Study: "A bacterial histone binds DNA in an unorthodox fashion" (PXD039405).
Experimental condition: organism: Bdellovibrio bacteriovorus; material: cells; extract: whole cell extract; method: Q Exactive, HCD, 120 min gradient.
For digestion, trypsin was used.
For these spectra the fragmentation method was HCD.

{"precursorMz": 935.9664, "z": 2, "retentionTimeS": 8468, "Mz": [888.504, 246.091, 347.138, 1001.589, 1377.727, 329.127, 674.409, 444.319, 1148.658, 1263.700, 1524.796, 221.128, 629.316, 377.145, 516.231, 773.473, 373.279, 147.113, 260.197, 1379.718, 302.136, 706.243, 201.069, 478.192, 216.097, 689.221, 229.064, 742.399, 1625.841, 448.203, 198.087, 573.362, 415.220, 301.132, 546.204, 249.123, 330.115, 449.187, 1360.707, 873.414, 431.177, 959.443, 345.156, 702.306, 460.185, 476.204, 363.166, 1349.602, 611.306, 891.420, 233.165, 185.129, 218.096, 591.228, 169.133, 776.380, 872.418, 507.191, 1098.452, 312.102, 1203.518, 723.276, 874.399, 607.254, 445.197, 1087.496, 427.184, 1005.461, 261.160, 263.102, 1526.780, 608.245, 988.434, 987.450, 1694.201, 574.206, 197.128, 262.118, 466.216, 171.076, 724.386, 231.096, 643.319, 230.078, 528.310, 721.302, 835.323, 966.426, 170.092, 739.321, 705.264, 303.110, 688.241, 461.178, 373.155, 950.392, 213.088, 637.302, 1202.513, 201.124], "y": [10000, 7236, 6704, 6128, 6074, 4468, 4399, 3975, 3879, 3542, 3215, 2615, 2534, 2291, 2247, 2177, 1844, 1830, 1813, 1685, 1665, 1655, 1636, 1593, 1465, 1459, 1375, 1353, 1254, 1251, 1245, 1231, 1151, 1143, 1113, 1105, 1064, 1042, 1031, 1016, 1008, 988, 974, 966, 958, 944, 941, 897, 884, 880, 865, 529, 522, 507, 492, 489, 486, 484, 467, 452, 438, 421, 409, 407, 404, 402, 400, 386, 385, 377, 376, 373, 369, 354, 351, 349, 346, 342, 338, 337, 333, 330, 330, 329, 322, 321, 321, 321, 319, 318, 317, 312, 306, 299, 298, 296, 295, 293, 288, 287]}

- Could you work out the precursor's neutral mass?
  It comes to 1869.918 Da, via (m/z − 1.00728) × 2.

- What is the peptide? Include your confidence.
  1. MNTFNDFIDVTEALIK [0.99]

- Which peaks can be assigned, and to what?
  147.11 = y1 | 260.20 = y2 | 373.28 = y3 | 444.32 = y4 | 573.36 = y5 | 674.41 = y6 | 773.47 = y7 | 888.50 = y8 | 1001.59 = y9 | 1148.66 = y10 | 1377.73 = y12 | 1524.80 = y13 | 1625.84 = y14 | 246.09 = b2 | 347.14 = b3 | 608.25 = b5 | 723.28 = b6 | 1098.45 = b9 | 1360.71 = y12-NH3 | 229.06 = b2-NH3 | 329.13 = b3-H2O | 330.12 = b3-NH3 | 591.23 = b5-NH3 | 705.26 = b6-H2O | 218.10 = a2 | 185.13 = internal-AL | 198.09 = internal-NT-H2O | 201.12 = internal-VT | 213.09 = internal-TE-H2O | 216.10 = internal-NT | 221.13 = internal-TF-CO | 230.08 = internal-ND | 231.10 = internal-TE | 233.17 = internal-FI-CO | 249.12 = internal-TF | 261.16 = internal-FI | 262.12 = internal-FN | 263.10 = internal-DF | 302.14 = internal-TEA | 345.16 = internal-NTF-H2O | 363.17 = internal-NTF | 377.15 = internal-FND | 415.22 = internal-TEAL | 478.19 = internal-TFND

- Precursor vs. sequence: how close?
  We calculate m/z 935.9664, so the error is 0.0 ppm.

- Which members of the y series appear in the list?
  y1, y2, y3, y4, y5, y6, y7, y8, y9, y10, y12, y13 and y14.

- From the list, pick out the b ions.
  b2, b3, b5, b6 and b9.